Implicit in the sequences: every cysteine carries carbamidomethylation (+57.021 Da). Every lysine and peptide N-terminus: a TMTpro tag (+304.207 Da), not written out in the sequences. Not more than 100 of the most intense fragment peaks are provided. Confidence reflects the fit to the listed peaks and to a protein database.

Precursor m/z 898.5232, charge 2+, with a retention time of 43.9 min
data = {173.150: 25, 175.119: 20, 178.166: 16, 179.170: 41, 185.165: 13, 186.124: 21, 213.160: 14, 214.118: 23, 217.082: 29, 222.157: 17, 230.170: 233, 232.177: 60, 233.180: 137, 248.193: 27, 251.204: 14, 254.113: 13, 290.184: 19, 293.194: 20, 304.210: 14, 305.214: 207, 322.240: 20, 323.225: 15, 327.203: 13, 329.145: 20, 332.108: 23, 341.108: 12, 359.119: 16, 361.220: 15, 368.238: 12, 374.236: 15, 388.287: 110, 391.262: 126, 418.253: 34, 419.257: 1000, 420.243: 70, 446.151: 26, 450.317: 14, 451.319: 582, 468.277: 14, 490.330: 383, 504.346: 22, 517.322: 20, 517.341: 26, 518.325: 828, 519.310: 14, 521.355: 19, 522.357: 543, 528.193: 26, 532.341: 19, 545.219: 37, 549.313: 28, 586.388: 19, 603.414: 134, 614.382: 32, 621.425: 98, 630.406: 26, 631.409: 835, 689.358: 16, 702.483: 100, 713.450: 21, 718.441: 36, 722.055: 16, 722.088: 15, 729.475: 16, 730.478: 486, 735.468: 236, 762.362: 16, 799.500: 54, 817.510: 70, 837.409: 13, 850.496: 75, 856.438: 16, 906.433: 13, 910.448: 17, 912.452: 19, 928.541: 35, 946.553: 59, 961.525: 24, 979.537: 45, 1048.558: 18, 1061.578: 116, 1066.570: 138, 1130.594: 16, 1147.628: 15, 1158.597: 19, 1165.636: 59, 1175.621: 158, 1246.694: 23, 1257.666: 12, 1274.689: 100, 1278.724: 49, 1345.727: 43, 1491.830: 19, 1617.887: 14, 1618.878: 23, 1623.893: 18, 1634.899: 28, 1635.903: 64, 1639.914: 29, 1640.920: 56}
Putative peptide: NVLVSEDNVAK (firm, 99%)
Molecular formula: C66[13C]14H136N16[15N]4O25 | Calculated mass: 1795.0337 Da | Intensity explained: 81% | Protein: Tyrosine-protein kinase CSK (Csk, P32577) | Species: Rattus norvegicus | Measured neutral mass: 1795.032 Da | Order not shown by the fragments: none
Assigned peaks: 185.17 [int(VL-CO)]; 186.12 [int(NV-CO)]; 213.16 [int(VL)]; 214.12 [int(NV)]; 217.08 [int(SE)]; 305.21 [cleaved tag]; 329.15 [int(DNV)]; 332.11 [int(SED)]; 341.11 [int(EDN-H2O)]; 359.12 [int(EDN)]; 391.26 [a1]; 419.26 [b1]; 446.15 [int(SEDN)]; 451.32 [y1]; 490.33 [a2]; 504.35 [y2-H2O]; 518.33 [b2]; 522.36 [y2]; 603.41 [a3]; 614.38 [b3-NH3]; 621.43 [y3]; 631.41 [b3]; 702.48 [a4]; 713.45 [b4-NH3]; 718.44 [y4-NH3]; 730.48 [b4]; 735.47 [y4]; 799.50 [b5-H2O]; 817.51 [b5]; 850.50 [y5]; 928.54 [b6-H2O]; 946.55 [b6]; 961.53 [y6-H2O]; 979.54 [y6]; 1048.56 [y7-H2O]; 1061.58 [b7]; 1066.57 [y7]; 1147.63 [y8-H2O]; 1158.60 [b8-NH3]; 1165.64 [y8]; 1175.62 [b8]; 1246.69 [a9]; 1257.67 [b9-NH3]; 1274.69 [b9]; 1278.72 [y9]; 1345.73 [b10]

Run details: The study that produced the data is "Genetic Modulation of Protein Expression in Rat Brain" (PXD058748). The sample was obtained from Rattus norvegicus. Sample details: material: whole brain. Peptides were generated by digestion with trypsin. Spectra were acquired by HCD fragmentation; the instrument was Orbitrap Fusion.